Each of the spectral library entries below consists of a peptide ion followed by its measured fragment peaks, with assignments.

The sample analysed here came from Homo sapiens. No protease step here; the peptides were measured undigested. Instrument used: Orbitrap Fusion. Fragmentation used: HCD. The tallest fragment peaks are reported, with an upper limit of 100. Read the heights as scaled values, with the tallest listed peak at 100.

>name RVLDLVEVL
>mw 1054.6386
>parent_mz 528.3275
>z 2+
84.04(6) [immonium E-H2O]; 84.08(4); 86.09(3); 86.10(25) [immonium L/I]
91.72(4); 91.83(1); 101.07(1); 102.05(1)
102.06(10) [immonium E]; 112.09(1) [immonium R-NH3]; 115.09(1); 120.08(3)
129.10(5); 132.10(1); 132.10(16) [y1]; 136.08(2)
159.09(3); 173.13(4); 173.48(1); 183.11(2)
185.17(1); 197.13(2); 199.18(1); 201.13(5) [internal LD-CO]
211.16(2); 229.12(4) [internal LD]; 231.17(16) [y2]; 239.15(1) [b2-NH3]
242.15(1); 243.14(1); 330.21(1); 342.21(2) [y3-H2O]
348.73(2) [b6(2+)]; 357.22(1); 360.22(3) [y3]; 369.26(1) [b3]
386.29(1); 387.21(1); 412.31(2); 413.25(13) [b7(2+)]
421.17(3); 438.31(1); 439.18(4); 448.79(2)
457.19(5); 462.73(1); 462.78(29) [b8(2+)]; 467.27(6) [b4-NH3]
484.25(1); 484.29(28) [b4]; 519.33(3) [parent-H2O(2+)]; 569.38(1) [a5]
580.35(3) [b5-NH3]; 597.38(26) [b5]; 651.43(1); 668.45(9) [a6]
670.35(2); 696.45(29) [b6]; 780.47(1); 797.50(15) [a7]
808.47(2) [b7-NH3]; 825.31(1); 825.35(2); 825.40(2)
825.49(100) [b7]; 896.57(2) [a8]; 924.56(19) [b8]
$$$$
Confidence: very high

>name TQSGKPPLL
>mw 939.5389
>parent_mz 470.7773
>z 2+
79.05(3); 84.04(12) [immonium Q-NH3]; 84.08(13) [immonium K-NH3]; 86.10(30) [immonium L/I]
98.06(2); 101.07(6) [immonium Q]; 102.05(2); 110.07(3)
119.08(2); 119.08(55); 120.08(3); 126.05(6)
127.09(5); 129.10(23); 132.10(11) [y1]; 140.07(3)
141.10(2); 143.12(2); 152.14(1); 157.13(2)
167.08(1); 167.12(2) [internal PP-CO]; 169.06(2); 169.10(2)
173.13(2); 173.48(2); 175.09(3); 178.05(5)
181.13(3); 183.15(10) [internal PL-CO]; 185.09(2); 186.09(2)
186.12(5) [internal GK]; 187.14(2); 195.08(19); 195.11(6) [internal PP]
201.12(2); 202.12(4) [a2]; 211.14(12) [internal PL]; 212.10(5) [b2-H2O]
212.14(2); 213.09(4) [b2-NH3]; 225.12(2); 230.11(64) [b2]
245.19(5) [y2]; 255.15(2) [internal SGK-H2O]; 261.12(2); 270.10(1)
273.16(3) [internal SGK]; 282.11(3); 308.20(7) [internal PPL]; 311.17(2)
317.15(6) [b3]; 326.21(5); 331.70(2); 342.24(15) [y3]
348.69(3) [b7(2+)]; 352.20(3); 356.16(2); 363.68(2)
363.73(1); 370.21(9) [internal SGKP]; 370.70(2); 385.17(10)
391.23(2); 391.27(5); 396.22(2) [b8-H2O(2+)]; 398.25(1)
405.22(4); 405.23(5) [b8(2+)]; 405.47(2); 411.25(6) [y8-H2O(2+)]
420.25(4) [y8(2+)]; 421.28(1) [y4-H2O]; 431.74(6); 436.29(1) [internal KPPL]
439.29(99) [y4]; 453.26(4); 461.77(32) [parent-H2O(2+)]; 463.23(1)
467.26(2); 481.24(4); 502.26(2) [b5]; 539.62(2)
539.95(5); 540.29(4); 552.35(3); 567.39(2) [y5]
578.29(2); 580.35(7); 624.41(13) [y6]; 641.37(3)
663.38(2); 691.38(4); 693.43(3) [y7-H2O]; 711.44(100) [y7]
738.38(5); 760.90(2); 809.45(7) [b8]; 822.47(7) [y8-NH3]
$$$$
Confidence: very high

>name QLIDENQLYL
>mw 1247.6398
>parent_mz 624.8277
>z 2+
87.06(2) [immonium N]; 91.05(3); 101.07(5) [a1]; 102.05(2) [immonium E]
110.07(5); 119.05(4); 120.08(6); 129.07(2)
129.10(13); 132.10(8) [y1]; 136.08(100) [immonium Y]; 146.58(3)
146.59(3); 146.60(5); 146.60(8); 146.61(17)
146.62(8); 146.63(5); 146.64(3); 146.65(3)
146.65(2); 169.13(3); 173.13(4); 196.14(4)
197.13(7); 201.12(4) [internal ID-CO]; 214.16(8) [a2]; 224.14(4) [b2-H2O]
226.08(7); 229.12(4) [internal ID]; 242.15(10) [b2]; 243.11(5) [internal NQ]
245.08(7) [internal DE]; 249.16(5); 277.16(3) [y2-H2O]; 278.14(2)
295.17(54) [y2]; 310.21(3); 323.10(2); 337.11(3)
337.22(4) [b3-H2O]; 338.21(4) [b3-NH3]; 339.17(2); 355.23(6) [b3]
357.18(4); 359.12(4) [internal DEN]; 365.69(4); 408.25(3) [y3]
421.21(7); 429.23(3); 434.13(2); 452.25(6) [b4-H2O]
453.24(4) [b4-NH3]; 468.74(3); 469.24(2); 470.15(3)
470.26(5) [b4]; 477.75(28); 486.22(3); 487.18(6) [internal DENQ]
545.28(2); 550.28(2); 550.77(3); 559.28(45)
581.29(4) [b5-H2O]; 586.47(3); 589.91(2); 594.99(2)
599.30(7) [b5]; 600.26(6); 602.40(2); 602.60(2)
607.34(2); 611.52(2); 615.82(3) [parent-H2O(2+)]; 616.32(3) [parent-NH3(2+)]
619.71(3); 620.57(2); 623.06(3); 627.04(3)
630.78(2); 640.87(2); 643.80(2); 650.35(2) [y5]
651.15(2); 658.12(2); 695.34(4) [b6-H2O]; 696.33(3) [b6-NH3]
712.36(3); 713.35(8) [b6]; 728.32(3); 730.37(3)
807.35(2); 823.39(10) [b7-H2O]; 824.38(17) [b7-NH3]; 841.40(32) [b7]
936.48(8) [b8-H2O]; 937.46(22) [b8-NH3]; 954.49(69) [b8]; 1117.55(7) [b9]
$$$$
Confidence: very high